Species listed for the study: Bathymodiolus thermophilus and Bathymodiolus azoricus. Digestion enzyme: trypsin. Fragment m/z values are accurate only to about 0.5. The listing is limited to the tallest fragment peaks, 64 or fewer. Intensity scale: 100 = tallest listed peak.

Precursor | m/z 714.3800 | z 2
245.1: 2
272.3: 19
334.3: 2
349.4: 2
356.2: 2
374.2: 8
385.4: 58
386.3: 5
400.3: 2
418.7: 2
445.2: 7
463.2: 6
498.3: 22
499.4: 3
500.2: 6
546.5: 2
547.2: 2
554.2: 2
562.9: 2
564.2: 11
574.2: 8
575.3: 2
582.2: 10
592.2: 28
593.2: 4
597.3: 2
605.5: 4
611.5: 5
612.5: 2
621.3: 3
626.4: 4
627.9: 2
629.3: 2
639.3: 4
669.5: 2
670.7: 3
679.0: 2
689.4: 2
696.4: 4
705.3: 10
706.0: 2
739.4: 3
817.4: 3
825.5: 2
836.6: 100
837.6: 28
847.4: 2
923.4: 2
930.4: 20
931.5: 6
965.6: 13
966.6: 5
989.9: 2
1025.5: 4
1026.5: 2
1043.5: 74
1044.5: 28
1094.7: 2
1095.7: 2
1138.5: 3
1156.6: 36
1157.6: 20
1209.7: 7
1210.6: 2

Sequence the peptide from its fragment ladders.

Given a precursor m/z of 714.3800 and a charge of 2+, the neutral mass equals 1426.745 Da.

y series, reading in from the C-terminus, initial value water plus a proton (19.018):
y2 272.3: +253.3 = possibly P + R
y3 385.4: +113.1 = L/I
y4 498.3: +112.9 = L/I
y5 611.5: +113.2 = L/I
y7 836.6: +225.1 = possibly K/Q + P
y8 965.6: +129.0 = E
y9 1094.7: +129.1 = E
y10 1209.7: +115.0 = D
From the final y ion to the full peptide (MH+): 218.1 = possibly A + F, or A + M(+15.99), or C + D, or M + S

The b series goes from the N-terminus, and its starting value is a proton (1.007):
b ion 463.2: +462.2 = residues left unassigned
b ion 592.2: +129.0 = E
b ion 689.4: +97.2 = P
b ion 817.4: +128.0 = K/Q
b ion 930.4: +113.0 = L/I
b ion 1043.5: +113.1 = L/I
b ion 1156.6: +113.1 = L/I
What remains between the final b ion and the whole peptide (MH+, less water)? 253.1 = possibly P + R

These steps get as far as [218.1 Da]DEEP(K/Q)LLL[253.3 Da], leaving the gaps open. Each L may be isoleucine.

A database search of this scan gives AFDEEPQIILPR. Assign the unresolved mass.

218.1 = AF (calculated 218.106)
253.3 = PR (calculated 253.154)
The whole peptide comes to 1426.746 Da, against 1426.745 measured.

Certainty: 99%
Labelled peaks: 272.3: y2 | 385.4: y3 | 386.3: y3 M+1 | 445.2: b4-18 | 463.2: b4 | 498.3: y4 | 499.4: y4 M+1 | 564.2: a5 | 574.2: b5-18 | 575.3: b5-18 M+1 | 592.2: b5 | 593.2: b5 M+1 | 605.5: y10(2+) | 611.5: y5 | 612.5: y5 M+1 | 679.0: y11(2+) | 689.4: b6 | 705.3: p-18(2+) | 817.4: b7 | 836.6: y7 | 837.6: y7 M+1 | 930.4: b8 | 931.5: b8 M+1 | 965.6: y8 | 966.6: y8 M+1 | 1025.5: b9-18 | 1043.5: b9 | 1044.5: b9 M+1 | 1094.7: y9 | 1138.5: b10-18 | 1156.6: b10 | 1157.6: b10 M+1 | 1209.7: y10 | 1210.6: y10 M+1